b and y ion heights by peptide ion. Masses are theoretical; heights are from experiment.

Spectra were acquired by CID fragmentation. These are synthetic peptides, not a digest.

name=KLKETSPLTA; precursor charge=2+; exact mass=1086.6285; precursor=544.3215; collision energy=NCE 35
peak_mz   abundance annotation
191.103   25        y2
242.186   7         b2
300.689   1         b5++
304.187   1         y3
370.281   7         b3
392.732   5         b7++
401.239   28        y4
449.274   40        b8++
480.274   10        y9++
488.271   18        y5
499.324   100       b4
589.319   2         y6
600.372   14        b5
687.404   31        b6
718.362   3         y7
784.456   4         b7
846.457   11        y8
897.540   55        b8
959.541   22        y9
$$$$

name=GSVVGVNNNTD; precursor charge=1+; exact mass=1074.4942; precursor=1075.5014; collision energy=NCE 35
peak_mz   abundance annotation
343.198   3         b4
349.135   1         y3
463.178   3         y4
499.287   13        b6
577.221   55        y5
613.330   12        b7
676.290   12        y6
727.373   15        b8
733.311   88        y7
832.380   100       y8
841.416   25        b9
931.448   20        y9
942.464   46        b10
$$$$

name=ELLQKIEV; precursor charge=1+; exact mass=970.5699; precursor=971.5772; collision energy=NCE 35
peak_mz   abundance annotation
356.218   3         b3
484.277   10        b4
488.308   10        y4
612.372   21        b5
616.366   7         y5
725.456   100       b6
729.451   7         y6
842.535   3         y7
854.498   60        b7
$$$$

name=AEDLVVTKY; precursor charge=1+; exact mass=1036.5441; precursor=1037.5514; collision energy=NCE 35
peak_mz   abundance annotation
310.176   9         y2
316.114   18        b3
411.224   42        y3
429.198   30        b4
510.292   71        y4
528.266   100       b5
609.361   29        y5
627.335   76        b6
722.445   47        y6
728.383   62        b7
837.472   31        y7
856.477   33        b8
$$$$

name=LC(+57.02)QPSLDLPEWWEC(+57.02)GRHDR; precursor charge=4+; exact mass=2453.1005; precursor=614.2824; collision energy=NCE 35
peak_mz   abundance annotation
274.122   4         b2
372.498   2         y8+++
400.683   2         y6++
402.181   5         b3
434.525   2         y9+++
465.204   4         y7++
499.233   1         b4
509.890   87        y11+++
547.584   9         y12+++
558.244   10        y8++
586.265   9         b5
651.283   8         y9++
684.983   15        y16+++
699.349   3         b6
715.805   11        y10++
722.328   21        b17+++
727.669   10        y17+++
764.331   100       y11++
781.013   2         y18+++
800.358   2         y6
814.376   25        b7
820.873   6         y12++
878.386   13        y13++
927.460   12        b8
929.401   2         y7
934.928   3         y14++
$$$$

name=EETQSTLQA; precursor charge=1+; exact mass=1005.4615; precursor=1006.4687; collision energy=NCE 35
peak_mz   abundance annotation
360.140   3         b3
432.245   3         y4
488.199   6         b4
519.277   11        y5
575.231   8         b5
647.336   9         y6
676.278   17        b6
748.384   20        y7
789.362   100       b7
917.421   100       b8
$$$$

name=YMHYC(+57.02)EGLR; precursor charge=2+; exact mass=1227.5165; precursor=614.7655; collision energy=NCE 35
peak_mz   abundance annotation
345.224   4         y3
432.170   12        b3
467.714   100       y7++
474.267   3         y4
533.234   10        y8++
595.233   3         b4
634.298   17        y5
755.264   1         b5
797.361   36        y6
884.307   3         b6
934.420   16        y7
1054.412  2         b8
$$$$

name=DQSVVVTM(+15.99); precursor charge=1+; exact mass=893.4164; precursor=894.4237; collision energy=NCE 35
peak_mz   abundance annotation
267.101   5         y2
331.125   2         b3
366.169   11        y3
430.193   9         b4
465.238   34        y4
529.262   46        b5
564.306   7         y5
628.330   100       b6
651.338   14        y6
729.378   54        b7
779.397   2         y7
$$$$

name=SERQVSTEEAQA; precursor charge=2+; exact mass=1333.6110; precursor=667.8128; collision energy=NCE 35
peak_mz   abundance annotation
218.114   3         y2
289.151   3         y3
373.183   2         b3
418.193   3         y4
501.242   4         b4
523.741   8         b9++
547.236   4         y5
559.260   18        b10++
559.775   12        y10++
600.310   31        b5
623.289   100       b11++
648.284   4         y6
687.342   9         b6
735.316   13        y7
788.390   8         b7
834.384   2         y8
917.432   14        b8
962.443   2         y9
1046.475  16        b9
1117.512  26        b10
1118.544  13        y10
$$$$

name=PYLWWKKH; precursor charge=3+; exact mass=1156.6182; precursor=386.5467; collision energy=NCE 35
peak_mz   abundance annotation
156.077   63        y1
206.637   3         y3++
261.123   26        b2
284.172   6         y2
299.677   5         y4++
374.207   84        b3
392.716   14        y5++
412.267   13        y3
449.258   64        y6++
501.782   57        b7++
530.790   100       y7++
560.287   8         b4
598.346   13        y4
746.366   7         b5
784.425   7         y5
874.461   6         b6
$$$$

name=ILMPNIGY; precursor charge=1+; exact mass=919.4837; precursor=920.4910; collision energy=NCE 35
peak_mz   abundance annotation
352.187   2         y3
563.282   100       y5
569.312   7         b5
682.396   54        b6
694.323   34        y6
739.417   12        b7
$$$$